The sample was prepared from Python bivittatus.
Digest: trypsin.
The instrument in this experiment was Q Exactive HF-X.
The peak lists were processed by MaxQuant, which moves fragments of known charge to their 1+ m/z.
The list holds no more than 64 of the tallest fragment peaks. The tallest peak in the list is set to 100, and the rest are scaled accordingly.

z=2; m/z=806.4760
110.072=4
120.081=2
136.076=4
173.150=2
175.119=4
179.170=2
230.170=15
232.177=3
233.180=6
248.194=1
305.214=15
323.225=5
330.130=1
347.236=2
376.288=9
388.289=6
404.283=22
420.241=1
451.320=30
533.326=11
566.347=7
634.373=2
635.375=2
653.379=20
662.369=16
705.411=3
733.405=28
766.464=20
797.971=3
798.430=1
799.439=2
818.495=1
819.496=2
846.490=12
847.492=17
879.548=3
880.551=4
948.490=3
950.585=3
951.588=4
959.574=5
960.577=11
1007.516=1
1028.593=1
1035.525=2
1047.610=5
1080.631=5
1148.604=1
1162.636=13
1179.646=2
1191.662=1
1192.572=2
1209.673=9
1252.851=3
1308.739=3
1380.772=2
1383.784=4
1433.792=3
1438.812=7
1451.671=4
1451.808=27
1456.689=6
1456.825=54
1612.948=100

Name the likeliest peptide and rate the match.
(tmtpro)-VEEAILSDK(tmtpro) (confidence 99%)

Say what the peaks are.
- y1, 451.32
- y2, 566.35
- y3, 653.38
- y4, 766.46
- y5, 879.55
- y6, 950.59
- b1, 404.28
- b2, 533.33
- b3, 662.37
- b4, 733.41
- b5, 846.49
- b6, 959.57
- y3-H2O, 635.38
- b7-H2O, 1028.59
- a1, 376.29
- a3, 634.37
- a4, 705.41
- a5, 818.50
- EEA internal, 330.13
- cleaved tag, 305.21

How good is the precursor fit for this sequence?
Theory gives m/z 806.4761; the error is then -0.1 ppm.